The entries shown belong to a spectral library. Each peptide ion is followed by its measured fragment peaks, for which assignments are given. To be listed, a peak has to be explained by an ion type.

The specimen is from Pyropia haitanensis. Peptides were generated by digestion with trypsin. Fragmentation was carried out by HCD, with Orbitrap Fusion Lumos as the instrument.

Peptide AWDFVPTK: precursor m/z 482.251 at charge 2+
```text
706.375 = 44% (y6)
591.353 = 9% (y5)
449.184 = 3% (internal WDF)
444.282 = 8% (y4)
438.216 = 9% (y7-NH3(2+))
373.150 = 7% (b3)
345.213 = 100% (y3)
327.201 = 7% (y3-H2O)
263.103 = 10% (internal DF)
258.125 = 18% (b2)
248.162 = 9% (y2)
235.109 = 3% (internal DF-CO)
230.129 = 33% (a2)
199.108 = 6% (internal PT)
171.113 = 3% (internal PT-CO)
159.090 = 8% (immonium W)
147.112 = 10% (y1)
130.085 = 3% (y1-NH3)
129.101 = 3% (y1-H2O)
120.080 = 4% (immonium F)
```
P(correct): 0.99